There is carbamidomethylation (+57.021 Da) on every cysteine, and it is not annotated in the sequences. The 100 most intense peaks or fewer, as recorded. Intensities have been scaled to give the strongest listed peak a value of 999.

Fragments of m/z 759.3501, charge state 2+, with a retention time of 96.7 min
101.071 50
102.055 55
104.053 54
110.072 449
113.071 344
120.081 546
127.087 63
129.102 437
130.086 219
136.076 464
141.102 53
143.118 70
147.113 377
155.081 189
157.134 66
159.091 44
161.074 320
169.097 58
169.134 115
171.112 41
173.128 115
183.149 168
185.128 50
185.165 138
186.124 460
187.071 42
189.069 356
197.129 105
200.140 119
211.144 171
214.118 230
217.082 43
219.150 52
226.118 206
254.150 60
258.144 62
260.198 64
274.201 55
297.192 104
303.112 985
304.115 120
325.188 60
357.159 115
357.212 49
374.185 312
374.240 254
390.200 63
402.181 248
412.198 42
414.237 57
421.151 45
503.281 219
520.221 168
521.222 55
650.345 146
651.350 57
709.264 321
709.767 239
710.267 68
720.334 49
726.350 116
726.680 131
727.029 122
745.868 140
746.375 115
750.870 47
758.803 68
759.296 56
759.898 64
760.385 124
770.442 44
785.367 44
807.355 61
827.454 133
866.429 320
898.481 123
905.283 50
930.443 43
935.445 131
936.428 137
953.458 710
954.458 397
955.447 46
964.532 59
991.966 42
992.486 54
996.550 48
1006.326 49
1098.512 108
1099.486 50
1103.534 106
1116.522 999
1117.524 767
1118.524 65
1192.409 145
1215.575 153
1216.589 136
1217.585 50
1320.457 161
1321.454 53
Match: GMNVYSSEFENIK (99%)
Modified residues: none | Monoisotopic mass: 1516.6868 Da | Backbone bonds with an ion: 11 of 12 | Protein: Protein disulfide-isomerase A5 (PDIA5, Q14554) | Taxon: Homo sapiens | Neutral mass: 1516.686 Da
Assignments:
102.055 E immonium
104.053 M immonium
120.081 F immonium
129.102 y1-H2O
130.086 y1-NH3
136.076 Y immonium
147.113 y1
161.074 a2
186.124 internal NV-CO
189.069 b2
214.118 internal NV
217.082 internal SE
260.198 y2
303.112 b3
304.115 internal SSE
357.212 y3-NH3
374.185 a4
374.240 y3
390.200 y6^2+
402.181 b4
503.281 y4
650.345 y5
651.350 y5 13C
866.429 y7
935.445 y8-H2O
936.428 y8-NH3
953.458 y8
954.458 y8 13C
1098.512 y9-H2O
1099.486 y9-NH3
1116.522 y9
1117.524 y9 13C
1118.524 y9 13C2

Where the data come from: Organism of origin: Homo sapiens. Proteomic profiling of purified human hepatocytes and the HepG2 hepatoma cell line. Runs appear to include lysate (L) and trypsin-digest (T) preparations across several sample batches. Tandem mass spectra were obtained by HCD.